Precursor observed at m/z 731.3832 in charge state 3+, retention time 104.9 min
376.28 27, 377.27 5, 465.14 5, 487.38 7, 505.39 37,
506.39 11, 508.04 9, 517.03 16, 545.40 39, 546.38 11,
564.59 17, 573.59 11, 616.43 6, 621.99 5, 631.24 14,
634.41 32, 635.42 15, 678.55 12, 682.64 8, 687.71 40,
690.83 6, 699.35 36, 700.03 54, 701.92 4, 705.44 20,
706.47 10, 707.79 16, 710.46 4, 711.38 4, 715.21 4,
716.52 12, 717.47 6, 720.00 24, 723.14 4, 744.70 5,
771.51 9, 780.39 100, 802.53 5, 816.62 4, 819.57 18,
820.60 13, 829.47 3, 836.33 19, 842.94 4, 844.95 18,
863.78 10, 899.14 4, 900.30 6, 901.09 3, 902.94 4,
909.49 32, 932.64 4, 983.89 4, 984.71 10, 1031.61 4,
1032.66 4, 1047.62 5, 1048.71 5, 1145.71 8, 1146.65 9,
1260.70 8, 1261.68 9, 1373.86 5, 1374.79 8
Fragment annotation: 376.28 y1+ | 377.27 y1+ isotope | 487.38 y2-H2O+ | 505.39 y2+ | 506.39 y2+ isotope | 508.04 b8-H2O++ | 517.03 b8++ | 545.40 b3+ | 546.38 b3+ isotope | 564.59 b9-H2O++ | 573.59 b9++ | 616.43 y3-H2O+ | 621.99 b10-H2O++ | 631.24 b10++ or y9++ | 634.41 y3+ | 635.42 y3+ isotope | 678.55 b11-H2O++ | 687.71 b11++ | 705.44 y4+ | 706.47 y4+ isotope | 780.39 b13++ | 802.53 y5-NH3+ | 816.62 b6+ | 819.57 y5+ | 932.64 y6+ | 1032.66 b8+ | 1047.62 y7+ | 1145.71 b9+ | 1260.70 b10+ | 1261.68 y9+ | 1373.86 b11+
Possible identities:
* [TMT6plex]-DSLPSSDTLDLNAEEK[TMT6plex] (confidence 99%)
PTMs: a TMT 6/10/11-plex tag on the N-terminus and a TMT 6/10/11-plex tag on K16
Mass error: +0.7 ppm
Share of listed intensity explained: 59%
From protein: [F-actin]-monooxygenase MICAL3 (MICAL3, Q7RTP6)
Residues: 625-640
Species: Homo sapiens
Measured neutral mass: 2191.128 Da
Residues whose order the peaks leave open: D1-L3, P4-S6

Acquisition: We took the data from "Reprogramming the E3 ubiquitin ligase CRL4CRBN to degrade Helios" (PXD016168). The sample was obtained from Homo sapiens. Recorded for this sample: run type: fraction series; strain: Jurkat; material: cells; health: T-cell acute lymphoblastic leukemia cell line; time: 4 hours; tmt channels: vehicle (DMSO) x3, ALV1 1 µM, ALV2 1 µM; fraction: 18. The peptides come from proteins digested with trypsin. The mass spectrometer used was Orbitrap Fusion Lumos, with CID as the fragmentation method. Fragments were measured at unit resolution, so match them within 0.5 m/z.